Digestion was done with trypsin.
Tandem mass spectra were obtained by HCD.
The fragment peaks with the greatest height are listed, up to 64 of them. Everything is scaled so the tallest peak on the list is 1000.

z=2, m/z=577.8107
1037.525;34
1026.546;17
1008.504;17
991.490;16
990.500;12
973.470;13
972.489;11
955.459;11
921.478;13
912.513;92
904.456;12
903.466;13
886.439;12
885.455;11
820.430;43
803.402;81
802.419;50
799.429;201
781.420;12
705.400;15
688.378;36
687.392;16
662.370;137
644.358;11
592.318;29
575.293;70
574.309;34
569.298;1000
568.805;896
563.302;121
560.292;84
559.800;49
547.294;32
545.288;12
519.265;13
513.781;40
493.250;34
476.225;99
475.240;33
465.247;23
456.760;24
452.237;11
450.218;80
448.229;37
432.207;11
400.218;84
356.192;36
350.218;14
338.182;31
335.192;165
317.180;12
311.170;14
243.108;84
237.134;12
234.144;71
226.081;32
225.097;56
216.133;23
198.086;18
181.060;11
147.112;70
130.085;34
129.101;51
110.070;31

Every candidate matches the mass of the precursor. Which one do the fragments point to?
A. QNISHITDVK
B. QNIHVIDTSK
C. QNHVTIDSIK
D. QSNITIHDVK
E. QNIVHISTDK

QNIHVIDTSK (B). Series b and y, matched ions: 10 for A, 20 for B, 7 for C, 4 for D and 14 for E.

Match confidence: firm, 99%
What each peak is: 110.070 = H immonium; 129.101 = y1-H2O+; 130.085 = y1-NH3+; 147.112 = y1+; 216.133 = y2-H2O+; 225.097 = b2-H2O+; 226.081 = b2-NH3+; 234.144 = y2+; 237.134 = internal HV; 243.108 = b2+; 317.180 = y3-H2O+; 335.192 = y3+; 338.182 = b3-H2O+; 350.218 = internal IHV; 356.192 = b3+; 400.218 = y7++; 432.207 = y4-H2O+; 450.218 = y4+; 452.237 = b8-H2O++; 456.760 = y8++; 465.247 = internal HVID; 475.240 = b4-H2O+; 476.225 = b4-NH3+; 493.250 = b4+; 513.781 = y9++; 545.288 = y5-H2O+; 563.302 = y5+; 568.805 = parent-H2O++; 569.298 = parent-NH3++; 574.309 = b5-H2O+; 575.293 = b5-NH3+; 592.318 = b5+; 644.358 = y6-H2O+; 662.370 = y6+; 687.392 = b6-H2O+; 688.378 = b6-NH3+; 705.400 = b6+; 781.420 = y7-H2O+; 799.429 = y7+; 802.419 = b7-H2O+; 803.402 = b7-NH3+; 820.430 = b7+; 903.466 = b8-H2O+; 904.456 = b8-NH3+; 912.513 = y8+; 921.478 = b8+; 990.500 = b9-H2O+; 991.490 = b9-NH3+; 1008.504 = b9+; 1026.546 = y9+